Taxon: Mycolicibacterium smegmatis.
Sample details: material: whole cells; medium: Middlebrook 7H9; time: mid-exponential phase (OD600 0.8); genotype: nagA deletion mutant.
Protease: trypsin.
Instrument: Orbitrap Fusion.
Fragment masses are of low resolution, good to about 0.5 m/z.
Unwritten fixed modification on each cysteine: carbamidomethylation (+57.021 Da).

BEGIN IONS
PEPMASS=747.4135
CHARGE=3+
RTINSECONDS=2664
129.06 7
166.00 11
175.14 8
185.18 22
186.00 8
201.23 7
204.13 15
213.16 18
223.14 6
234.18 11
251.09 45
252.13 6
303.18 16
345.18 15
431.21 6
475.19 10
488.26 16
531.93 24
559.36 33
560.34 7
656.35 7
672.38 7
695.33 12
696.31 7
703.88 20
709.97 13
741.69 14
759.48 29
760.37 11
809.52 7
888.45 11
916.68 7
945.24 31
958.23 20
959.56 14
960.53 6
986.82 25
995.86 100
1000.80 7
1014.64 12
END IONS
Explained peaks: y1 175.14 | y3 345.18 | y5 559.36 | y6 656.35 | y9 2+ 531.93 | y11 3+ 431.21 | y14 2+ 809.52 | y16 2+ 916.68 | y17 2+ 945.24 | y18 2+ 995.86 | y19 3+ 709.97 | b2 251.09 | a2 223.14 | b9 2+ or y8 2+ 475.19 | p-H2O 3+ 741.69 | y5 isotope 560.34
Rank 1: LHTGTLVLNNDLRHPVDVAR
Certainty: secure
Calculated mass: 2239.2185 Da
Error: +0.1 ppm
Observed mass: 2239.219 Da